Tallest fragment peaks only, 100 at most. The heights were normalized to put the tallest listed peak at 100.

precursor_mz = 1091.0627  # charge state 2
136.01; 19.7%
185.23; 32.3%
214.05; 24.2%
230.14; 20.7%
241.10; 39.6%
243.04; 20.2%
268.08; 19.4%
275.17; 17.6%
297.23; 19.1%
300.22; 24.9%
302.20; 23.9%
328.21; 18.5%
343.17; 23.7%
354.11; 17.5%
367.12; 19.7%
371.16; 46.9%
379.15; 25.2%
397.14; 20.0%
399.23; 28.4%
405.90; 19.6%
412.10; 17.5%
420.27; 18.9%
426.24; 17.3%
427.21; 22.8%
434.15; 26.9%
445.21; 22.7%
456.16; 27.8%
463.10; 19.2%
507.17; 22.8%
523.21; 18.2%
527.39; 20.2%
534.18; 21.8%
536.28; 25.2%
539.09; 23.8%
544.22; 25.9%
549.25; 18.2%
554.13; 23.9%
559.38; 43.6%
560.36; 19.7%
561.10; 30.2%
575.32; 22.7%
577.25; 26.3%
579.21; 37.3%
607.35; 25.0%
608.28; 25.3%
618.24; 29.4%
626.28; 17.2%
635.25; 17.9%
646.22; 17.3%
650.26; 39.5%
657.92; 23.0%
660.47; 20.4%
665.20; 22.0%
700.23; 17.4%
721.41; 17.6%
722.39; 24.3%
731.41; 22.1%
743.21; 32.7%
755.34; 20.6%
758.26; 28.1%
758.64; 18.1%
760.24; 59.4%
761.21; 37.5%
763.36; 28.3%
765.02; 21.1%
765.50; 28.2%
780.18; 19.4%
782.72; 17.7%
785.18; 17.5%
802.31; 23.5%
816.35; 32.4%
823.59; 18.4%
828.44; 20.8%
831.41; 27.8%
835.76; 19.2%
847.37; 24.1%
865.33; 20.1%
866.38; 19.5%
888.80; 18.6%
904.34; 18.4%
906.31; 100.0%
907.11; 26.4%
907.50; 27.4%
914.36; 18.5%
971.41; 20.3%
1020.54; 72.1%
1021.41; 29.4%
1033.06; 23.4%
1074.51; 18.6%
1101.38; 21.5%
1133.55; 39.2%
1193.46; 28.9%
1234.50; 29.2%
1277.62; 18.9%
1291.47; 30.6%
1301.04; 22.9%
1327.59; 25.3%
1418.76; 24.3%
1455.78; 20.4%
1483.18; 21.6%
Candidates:
  AIADYTQALTINPSYNLANK, very strong, 99%
Modified residues: none
Chemical formula: C97H153N25O32
Backbone bonds with an ion: 12 of 19
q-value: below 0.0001
From protein: Tetratricopeptide TPR_2 (Tery_3314, Q10ZA6)
Fragment ions: 906.31 [y8] | 1020.54 [y9] | 371.16 [b4] | 559.38 [y5] | 1133.55 [y10] | 816.35 [b8-H2O] | 185.23 [b2] | 1021.41 [y9 isotope] | 1234.50 [y11] | 763.36 [b7] | 607.35 [a6] | 1418.76 [y13] | 722.39 [y6] | 343.17 [a4] | 427.21 [y4-H2O] | 445.21 [y4] | 534.18 [b5] | 243.04 [y2-H2O] | 136.01 [imm(Y)] | 560.36 [y5 isotope] | 635.25 [b6]

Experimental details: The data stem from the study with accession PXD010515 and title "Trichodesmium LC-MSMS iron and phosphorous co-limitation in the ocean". In terms of species, the sample is from Trichodesmium erythraeum IMS101. Recorded for this sample: strain: IMS101. Digestion protease: trypsin. The instrument was Orbitrap Fusion. Expect fragment mass errors of up to 0.5 m/z.